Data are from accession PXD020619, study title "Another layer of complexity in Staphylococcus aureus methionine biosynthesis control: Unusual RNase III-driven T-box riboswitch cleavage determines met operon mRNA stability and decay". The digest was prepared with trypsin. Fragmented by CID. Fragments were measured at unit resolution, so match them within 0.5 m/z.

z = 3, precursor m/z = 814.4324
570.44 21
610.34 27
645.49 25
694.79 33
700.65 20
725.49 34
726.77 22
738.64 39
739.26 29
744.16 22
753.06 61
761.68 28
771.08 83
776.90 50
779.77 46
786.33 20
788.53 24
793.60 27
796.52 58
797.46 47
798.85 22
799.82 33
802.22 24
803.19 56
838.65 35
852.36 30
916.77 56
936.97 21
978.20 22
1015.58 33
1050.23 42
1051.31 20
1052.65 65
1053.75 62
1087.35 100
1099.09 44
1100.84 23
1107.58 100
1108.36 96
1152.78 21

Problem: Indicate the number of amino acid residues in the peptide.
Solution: Peptide length = 22 residues.

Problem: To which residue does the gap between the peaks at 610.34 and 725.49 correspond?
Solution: A difference of 115.15 is observed; it matches aspartate (D), residue mass 115.03.

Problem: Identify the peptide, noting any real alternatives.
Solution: NIDGSK[Label:13C(6)15N(2)]DISDVTK[Label:13C(6)15N(2)]DVIDILDHL
Estimated probability: 0.99
Not ruled out: none close

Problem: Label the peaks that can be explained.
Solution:
| m/z | ion |
|---|---|
| 610.34 | y5 |
| 725.49 | y6 |
| 838.65 | y7 |
| 1052.65 | y9 |
| 645.49 | y11²⁺ |
| 978.20 | y17²⁺ |
| 1050.23 | y19²⁺ |
| 700.65 | y19³⁺ |
| 1107.58 | y20²⁺ |
| 776.90 | y21³⁺ |
| 738.64 | b7 |
| 1152.78 | b11 |
| 916.77 | b17²⁺ |
| 1087.35 | b20²⁺ |
| 793.60 | b15-H2O²⁺ |

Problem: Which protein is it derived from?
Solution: Adenylate kinase (adk, P65201), residues 194 to 215.